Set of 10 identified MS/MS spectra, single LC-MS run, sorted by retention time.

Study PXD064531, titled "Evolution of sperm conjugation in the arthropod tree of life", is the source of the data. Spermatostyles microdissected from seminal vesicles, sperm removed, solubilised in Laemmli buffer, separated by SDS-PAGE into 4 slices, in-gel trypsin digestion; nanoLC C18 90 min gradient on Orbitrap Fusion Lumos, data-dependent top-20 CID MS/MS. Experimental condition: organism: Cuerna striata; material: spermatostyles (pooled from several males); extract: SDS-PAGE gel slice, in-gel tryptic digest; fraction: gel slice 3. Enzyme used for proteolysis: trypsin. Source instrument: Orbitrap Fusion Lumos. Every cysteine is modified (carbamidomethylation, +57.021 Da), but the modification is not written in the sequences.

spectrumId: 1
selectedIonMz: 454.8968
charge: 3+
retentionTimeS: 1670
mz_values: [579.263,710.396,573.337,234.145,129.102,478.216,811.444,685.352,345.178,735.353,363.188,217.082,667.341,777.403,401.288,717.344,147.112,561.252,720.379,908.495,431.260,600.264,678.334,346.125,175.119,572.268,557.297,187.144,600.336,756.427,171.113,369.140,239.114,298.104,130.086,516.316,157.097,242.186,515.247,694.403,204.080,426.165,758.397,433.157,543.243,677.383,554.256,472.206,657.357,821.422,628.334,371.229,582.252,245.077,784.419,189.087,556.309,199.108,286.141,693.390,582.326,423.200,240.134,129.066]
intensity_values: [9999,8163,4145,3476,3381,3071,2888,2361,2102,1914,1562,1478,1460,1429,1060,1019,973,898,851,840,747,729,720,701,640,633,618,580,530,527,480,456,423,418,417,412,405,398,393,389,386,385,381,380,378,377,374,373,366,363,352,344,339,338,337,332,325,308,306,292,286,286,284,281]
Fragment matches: y_1 +K (147.11), y_2 +S (234.15), y_3 +E (363.19), y_4 +D (478.22), y_5 +T (579.26), y_6 +V (678.33), y_7 +G (735.35), y_11^2 (561.25), b_2 +LK (242.19), b_3 +E (371.23), b_5 +EG (557.30), b_6 +A (628.33), b_7 +G (685.35), b_8 +V (784.42), y_1-H2O (129.10), y_1-NH3 (130.09), y_3-H2O (345.18), y_7-H2O (717.34), y_9-H2O^2 (423.20), b_7-H2O (667.34), a_6 (600.34), a_7 (657.36), a_8 (756.43), internal-GA (129.07), internal-GV (157.10), internal-TD-CO (189.09), internal-TD (217.08), internal-DE (245.08), internal-TDE (346.13), internal-TDES (433.16)
Leading candidate: LKEEGAGVTDESK
Reliability: confident
Backbone bonds with an ion: 10 of 12

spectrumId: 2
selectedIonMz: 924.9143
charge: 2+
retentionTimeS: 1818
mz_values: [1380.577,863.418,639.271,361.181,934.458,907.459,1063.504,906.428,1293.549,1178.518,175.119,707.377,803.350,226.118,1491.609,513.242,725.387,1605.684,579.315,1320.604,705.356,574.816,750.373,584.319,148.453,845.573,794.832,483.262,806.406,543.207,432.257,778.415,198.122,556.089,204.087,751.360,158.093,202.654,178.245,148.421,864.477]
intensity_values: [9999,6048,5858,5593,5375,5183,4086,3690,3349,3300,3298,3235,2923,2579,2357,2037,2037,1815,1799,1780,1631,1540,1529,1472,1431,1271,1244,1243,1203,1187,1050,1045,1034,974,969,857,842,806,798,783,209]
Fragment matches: y_1 +R (175.12), y_4 +ASV (432.26), y_7 +SGE (705.36), y_8 +T (806.41), y_9 +G (863.42), y_10 +A (934.46), y_11 +E (1063.50), y_12 +D (1178.52), y_13 +D (1293.55), y_14 +S (1380.58), y_16 +PQ (1605.68), y_16^2 (803.35), y_1-NH3 (158.09), y_15-NH3 (1491.61), y_16-NH3^2 (794.83), b_2-H2O (226.12), internal-PQSDD (543.21)
Leading candidate: KDPQSDDEAGTSGEASVR
Reliability: confident
Backbone bonds with an ion: 11 of 17

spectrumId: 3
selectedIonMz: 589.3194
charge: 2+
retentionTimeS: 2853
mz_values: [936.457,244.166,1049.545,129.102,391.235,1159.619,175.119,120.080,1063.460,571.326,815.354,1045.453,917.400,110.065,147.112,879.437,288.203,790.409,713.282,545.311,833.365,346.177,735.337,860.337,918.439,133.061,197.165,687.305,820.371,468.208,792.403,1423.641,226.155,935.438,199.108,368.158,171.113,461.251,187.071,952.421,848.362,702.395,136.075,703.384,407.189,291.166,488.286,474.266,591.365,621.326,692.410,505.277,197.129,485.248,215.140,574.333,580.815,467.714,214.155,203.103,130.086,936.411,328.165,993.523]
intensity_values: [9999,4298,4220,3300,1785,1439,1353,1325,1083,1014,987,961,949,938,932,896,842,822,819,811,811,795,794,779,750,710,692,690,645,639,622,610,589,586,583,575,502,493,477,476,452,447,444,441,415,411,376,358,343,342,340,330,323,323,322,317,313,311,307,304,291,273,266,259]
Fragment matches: y_1 +R (175.12), y_2 +L (288.20), y_4 +GE (474.27), y_5 +F (621.33), y_7 +GN (792.40), y_8 +S (879.44), y_9 +G (936.46), y_10 +I (1049.55), y_9-H2O (918.44), parent-NH3^2 (580.82), immonium F (120.08)
Leading candidate: KIGSGNFGELR
Reliability: confident
Backbone bonds with an ion: 8 of 10

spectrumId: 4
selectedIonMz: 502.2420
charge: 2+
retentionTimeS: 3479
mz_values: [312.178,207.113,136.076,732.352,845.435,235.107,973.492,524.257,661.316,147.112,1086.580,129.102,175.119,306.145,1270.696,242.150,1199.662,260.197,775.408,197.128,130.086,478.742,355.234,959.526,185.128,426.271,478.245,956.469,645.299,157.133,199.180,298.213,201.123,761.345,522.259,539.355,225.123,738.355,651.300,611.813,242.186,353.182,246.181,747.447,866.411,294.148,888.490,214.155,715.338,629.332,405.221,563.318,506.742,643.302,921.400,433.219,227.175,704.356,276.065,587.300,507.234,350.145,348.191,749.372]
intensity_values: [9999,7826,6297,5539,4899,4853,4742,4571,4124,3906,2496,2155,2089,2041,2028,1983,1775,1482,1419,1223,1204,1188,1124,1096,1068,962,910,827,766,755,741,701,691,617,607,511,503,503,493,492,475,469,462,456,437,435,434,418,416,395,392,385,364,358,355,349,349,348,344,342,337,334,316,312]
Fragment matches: y_1 +K (147.11), y_2 +M(ox) (294.15), y_4 +DI (522.26), y_5 +E (651.30), b_2 +(pyro)-QI (225.12), b_3 +Q (353.18), y_1-H2O (129.10), y_1-NH3 (130.09), y_5-CH4SO (587.30), y_6-H2O (761.35), b_2-H2O (207.11), a_2 (197.13)
Leading candidate: (pyro)-QIQEDIM(ox)K
Reliability: confident
Backbone bonds with an ion: 5 of 7
Another precursor seems to contribute: AYALIQIAHPDHR (3+, m/z 502.27): y_1 (175.12), b_2 (235.11), b_3 (306.15), y_2 (312.18), y_4 (524.26), y_5 (661.32), y_6 (732.35), y_7 (845.44), y_8 (973.49), y_9 (1086.58), y_10 (1199.66), y_11 (1270.70)

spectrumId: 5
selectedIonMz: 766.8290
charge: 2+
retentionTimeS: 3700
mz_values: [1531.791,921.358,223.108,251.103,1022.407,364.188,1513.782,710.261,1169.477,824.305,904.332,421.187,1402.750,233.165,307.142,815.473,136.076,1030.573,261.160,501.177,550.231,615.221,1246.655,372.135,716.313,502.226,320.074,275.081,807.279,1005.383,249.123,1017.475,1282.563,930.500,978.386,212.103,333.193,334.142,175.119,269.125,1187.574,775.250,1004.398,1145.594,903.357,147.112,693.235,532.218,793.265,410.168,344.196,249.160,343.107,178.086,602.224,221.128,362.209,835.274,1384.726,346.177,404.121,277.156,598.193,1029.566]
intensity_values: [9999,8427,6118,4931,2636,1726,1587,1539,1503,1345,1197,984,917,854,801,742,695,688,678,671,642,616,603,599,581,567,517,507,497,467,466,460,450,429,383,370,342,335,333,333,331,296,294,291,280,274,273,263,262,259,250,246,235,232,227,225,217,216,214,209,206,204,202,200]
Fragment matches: y_1 +K (147.11), y_2 +C (307.14), y_3 +N (421.19), y_4 +E (550.23), y_5 +C (710.26), y_6 +N (824.31), y_7 +P (921.36), y_8 +T (1022.41), y_9 +F (1169.48), y_10 +L (1282.56), b_2 +SY (251.10), b_3 +L (364.19), y_4-H2O (532.22), y_5-NH3 (693.24), y_6-NH3 (807.28), y_7-NH3 (904.33), y_8-H2O (1004.40), y_8-NH3 (1005.38), b_3-H2O (346.18), a_2 (223.11), internal-PN (212.10), internal-FT-CO (221.13), internal-LF-CO (233.17), internal-FT (249.12), internal-YL-CO (249.16), internal-LF (261.16), internal-NC (275.08), internal-YL (277.16), internal-LFT-H2O (344.20), internal-LFT (362.21), internal-PNC (372.14), internal-NCE (404.12), internal-PNCE (501.18), internal-PNCEN (615.22), internal-PNCENC (775.25), immonium Y (136.08)
Leading candidate: SYLFTPNCENCK
Reliability: confident
Backbone bonds with an ion: 10 of 11
Another precursor seems to contribute: ERTDVDVSNLGIGR (2+, m/z 765.90): y_1 (175.12), b_4 (502.23), y_8 (815.47), y_9 (930.50), y_10 (1029.57)

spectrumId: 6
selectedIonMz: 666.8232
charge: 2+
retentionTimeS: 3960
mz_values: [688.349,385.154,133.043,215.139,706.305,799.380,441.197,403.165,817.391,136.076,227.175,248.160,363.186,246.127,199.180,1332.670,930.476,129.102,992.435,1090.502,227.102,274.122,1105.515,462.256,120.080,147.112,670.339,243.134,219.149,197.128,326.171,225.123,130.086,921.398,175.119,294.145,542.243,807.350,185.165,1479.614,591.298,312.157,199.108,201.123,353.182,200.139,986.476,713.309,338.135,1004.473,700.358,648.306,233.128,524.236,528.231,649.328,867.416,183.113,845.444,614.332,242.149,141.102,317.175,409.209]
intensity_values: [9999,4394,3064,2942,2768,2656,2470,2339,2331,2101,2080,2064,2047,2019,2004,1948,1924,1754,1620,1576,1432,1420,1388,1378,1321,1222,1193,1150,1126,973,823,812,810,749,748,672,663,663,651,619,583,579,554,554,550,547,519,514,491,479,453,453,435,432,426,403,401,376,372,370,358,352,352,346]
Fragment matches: y_1 +K (147.11), y_2 +T (248.16), y_3 +D (363.19), y_4 +V (462.26), y_5 +E (591.30), y_6 +P (688.35), y_7 +E (817.39), y_8 +L (930.48), y_9 +C (1090.50), b_2 +EL (243.13), b_3 +C (403.17), y_1-H2O (129.10), y_1-NH3 (130.09), y_6-H2O (670.34), y_7-H2O (799.38), b_2-H2O (225.12), b_3-H2O (385.15), a_2 (215.14), internal-EP-CO (199.11), internal-EP (227.10), internal-LC-CO (246.13), internal-LC (274.12), internal-PEV (326.17), internal-PEVD (441.20), internal-PEVDT (542.24), immonium C(cam) (133.04)
Leading candidate: ELCLEPEVDTK
Reliability: confident
Backbone bonds with an ion: 9 of 10
Another precursor seems to contribute: ILIANTPMDTDK (2+, m/z 666.35): b_2 (227.18), y_6 (706.31), y_7 (807.35), y_8 (921.40), y_9 (992.44), y_10 (1105.52)

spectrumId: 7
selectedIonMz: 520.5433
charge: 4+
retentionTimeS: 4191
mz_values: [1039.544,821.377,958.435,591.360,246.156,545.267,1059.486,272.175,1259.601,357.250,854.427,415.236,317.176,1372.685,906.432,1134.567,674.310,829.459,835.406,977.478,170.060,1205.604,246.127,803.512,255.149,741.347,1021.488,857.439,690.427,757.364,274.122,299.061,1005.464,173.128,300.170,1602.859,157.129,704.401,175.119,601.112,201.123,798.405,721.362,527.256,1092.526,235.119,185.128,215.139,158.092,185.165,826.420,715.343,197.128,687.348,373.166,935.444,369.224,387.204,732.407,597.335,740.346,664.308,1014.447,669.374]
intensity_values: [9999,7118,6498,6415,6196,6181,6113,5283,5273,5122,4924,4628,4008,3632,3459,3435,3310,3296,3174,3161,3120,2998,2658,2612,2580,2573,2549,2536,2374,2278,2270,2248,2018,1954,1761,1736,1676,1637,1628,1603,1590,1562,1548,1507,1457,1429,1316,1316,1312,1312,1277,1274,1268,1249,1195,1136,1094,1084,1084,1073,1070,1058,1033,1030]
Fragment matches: y_3 +PLK (357.25), y_5 +PH (591.36), y_6 +V (690.43), y_7 +I (803.51), b_2 +LW (300.17), b_7 (826.42), b_10 +PPN (1134.57), b_11 +A (1205.60), a_2 (272.18)
Leading candidate: LWADRPSPPNAAIVPHPLK
Reliability: probable
Backbone bonds with an ion: 8 of 18
Another precursor seems to contribute: WLTVTHFEPSDAR (3+, m/z 520.26): y_1 (175.12), y_2 (246.16), y_5 (545.27), y_6 (674.31), y_7 (821.38), y_8 (958.44), y_9 (1059.49), y_11 (1259.60), y_12 (1372.69)

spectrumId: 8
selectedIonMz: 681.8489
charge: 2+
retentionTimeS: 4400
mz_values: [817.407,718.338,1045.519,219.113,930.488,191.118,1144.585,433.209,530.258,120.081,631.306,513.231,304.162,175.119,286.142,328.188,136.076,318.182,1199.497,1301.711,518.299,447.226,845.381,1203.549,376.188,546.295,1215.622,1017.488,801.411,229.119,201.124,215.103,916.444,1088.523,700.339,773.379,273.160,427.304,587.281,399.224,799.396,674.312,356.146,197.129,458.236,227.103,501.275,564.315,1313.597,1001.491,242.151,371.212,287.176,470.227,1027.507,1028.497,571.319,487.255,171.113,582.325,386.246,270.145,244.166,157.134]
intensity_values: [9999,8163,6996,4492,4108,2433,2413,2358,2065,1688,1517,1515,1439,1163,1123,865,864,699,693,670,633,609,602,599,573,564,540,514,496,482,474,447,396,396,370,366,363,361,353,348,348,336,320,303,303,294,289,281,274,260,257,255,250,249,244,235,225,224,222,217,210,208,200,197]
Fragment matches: y_1 +R (175.12), y_2 +E (304.16), y_4 +PE (530.26), y_5 +T (631.31), y_6 +S (718.34), y_7 +V (817.41), y_9 +DI (1045.52), y_10 +V (1144.59), y_11 +A (1215.62), b_2 +FA (219.11), b_3 +V (318.18), b_4 +D (433.21), b_5 +I (546.30), b_9 (930.49), y_4-NH3 (513.23), y_7-H2O (799.40), y_9-H2O (1027.51), y_9-NH3 (1028.50), a_2 (191.12), a_5 (518.30), internal-AV (171.11), internal-DI-CO (201.12), internal-VD (215.10), internal-PE (227.10), internal-DI (229.12), internal-AVD (286.14), internal-VDI (328.19), internal-PEE (356.15), internal-AVDI (399.22), immonium F (120.08)
Leading candidate: FAVDIVSTPEER
Reliability: confident
Backbone bonds with an ion: 11 of 11

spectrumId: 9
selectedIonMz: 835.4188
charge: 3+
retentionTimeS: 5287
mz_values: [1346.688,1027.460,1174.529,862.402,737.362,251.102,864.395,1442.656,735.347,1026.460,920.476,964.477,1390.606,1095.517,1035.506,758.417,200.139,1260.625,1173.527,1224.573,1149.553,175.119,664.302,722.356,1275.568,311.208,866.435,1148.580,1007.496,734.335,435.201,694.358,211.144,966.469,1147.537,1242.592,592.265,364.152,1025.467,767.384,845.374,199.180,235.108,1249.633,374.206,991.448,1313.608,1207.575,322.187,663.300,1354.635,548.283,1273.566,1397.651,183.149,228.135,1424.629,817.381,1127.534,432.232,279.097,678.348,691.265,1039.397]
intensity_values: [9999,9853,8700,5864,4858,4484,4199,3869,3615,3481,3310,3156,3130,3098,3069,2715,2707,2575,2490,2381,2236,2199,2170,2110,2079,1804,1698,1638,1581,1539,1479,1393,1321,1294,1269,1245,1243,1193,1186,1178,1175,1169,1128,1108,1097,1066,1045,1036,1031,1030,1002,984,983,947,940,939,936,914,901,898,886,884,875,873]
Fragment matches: y_1 +R (175.12), y_2 +F (322.19), y_5 +LNE (678.35), y_7 +LE (920.48), y_8 +D (1035.51), y_9 +L (1148.58), y_10 +T (1249.63), y_11 +P (1346.69)
Leading candidate: KIEFDSYM(ox)KPTLDLELNEFR
Reliability: probable
Backbone bonds with an ion: 8 of 19

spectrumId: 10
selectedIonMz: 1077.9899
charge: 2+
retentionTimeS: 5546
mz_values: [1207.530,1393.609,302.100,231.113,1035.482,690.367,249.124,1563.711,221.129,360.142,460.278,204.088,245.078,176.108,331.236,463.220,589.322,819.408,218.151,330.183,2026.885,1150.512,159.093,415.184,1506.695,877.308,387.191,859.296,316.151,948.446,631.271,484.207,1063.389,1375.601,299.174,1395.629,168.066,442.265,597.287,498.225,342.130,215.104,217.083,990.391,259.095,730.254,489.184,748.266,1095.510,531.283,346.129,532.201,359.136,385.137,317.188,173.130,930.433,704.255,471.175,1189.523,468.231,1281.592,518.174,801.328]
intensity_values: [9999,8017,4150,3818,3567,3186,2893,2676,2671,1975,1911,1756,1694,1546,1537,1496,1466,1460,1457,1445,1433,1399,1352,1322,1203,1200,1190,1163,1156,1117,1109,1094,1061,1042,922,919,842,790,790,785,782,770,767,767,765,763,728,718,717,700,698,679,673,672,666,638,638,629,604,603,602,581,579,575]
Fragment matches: y_2 +AK (218.15), y_3 +L (331.24), y_4 +E (460.28), y_5 +E (589.32), y_6 +T (690.37), y_7 +E (819.41), y_9 +SE (1035.48), y_10 +D (1150.51), y_12 +WG (1393.61), y_13 +L (1506.70), y_14 +G (1563.71), b_2 +FT (249.12), b_4 +VD (463.22), b_8 (948.45), b_11 +GDS (1207.53), y_4-H2O (442.27), y_12-H2O (1375.60), b_2-H2O (231.11), b_3-H2O (330.18), b_6-H2O (631.27), b_8-H2O (930.43), b_11-H2O (1189.52), a_2 (221.13), internal-VD (215.10), internal-SE (217.08), internal-DE (245.08), internal-EE (259.10), internal-DEG (302.10), internal-TVD (316.15), internal-EET-H2O (342.13), internal-WGD (359.14), internal-EET (360.14), internal-DEGL (415.18), internal-EETE (489.18), immonium W (159.09)
Leading candidate: FTVDEGLWGDSEETEELAK
Reliability: confident
Backbone bonds with an ion: 15 of 18